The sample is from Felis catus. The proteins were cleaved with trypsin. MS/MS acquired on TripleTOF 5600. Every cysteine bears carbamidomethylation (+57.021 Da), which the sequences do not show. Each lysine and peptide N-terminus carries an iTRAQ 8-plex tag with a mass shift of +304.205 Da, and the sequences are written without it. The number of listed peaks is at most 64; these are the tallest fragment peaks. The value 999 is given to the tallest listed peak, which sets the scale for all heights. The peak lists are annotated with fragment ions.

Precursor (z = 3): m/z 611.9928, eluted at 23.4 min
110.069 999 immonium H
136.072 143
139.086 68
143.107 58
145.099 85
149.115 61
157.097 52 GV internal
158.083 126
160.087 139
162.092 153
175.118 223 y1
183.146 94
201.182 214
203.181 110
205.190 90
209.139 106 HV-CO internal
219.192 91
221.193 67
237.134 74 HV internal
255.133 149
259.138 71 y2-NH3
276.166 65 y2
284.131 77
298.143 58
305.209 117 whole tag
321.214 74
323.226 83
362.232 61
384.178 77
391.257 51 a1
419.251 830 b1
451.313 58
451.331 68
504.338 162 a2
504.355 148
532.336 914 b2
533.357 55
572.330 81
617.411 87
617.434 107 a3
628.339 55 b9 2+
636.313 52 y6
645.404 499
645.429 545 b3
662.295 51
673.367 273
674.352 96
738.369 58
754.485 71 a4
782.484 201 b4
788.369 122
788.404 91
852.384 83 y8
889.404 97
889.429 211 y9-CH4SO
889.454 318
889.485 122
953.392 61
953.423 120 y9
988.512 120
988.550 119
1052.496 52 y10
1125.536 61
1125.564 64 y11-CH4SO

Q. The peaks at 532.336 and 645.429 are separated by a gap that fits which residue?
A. Here the gap is 113.093, a match for leucine or isoleucine (L/I) with its residue mass of 113.084.

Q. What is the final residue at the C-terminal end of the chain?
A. R = arginine.

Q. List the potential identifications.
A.
1) NLLHVTDTGVGM[Oxidation]TR | very strong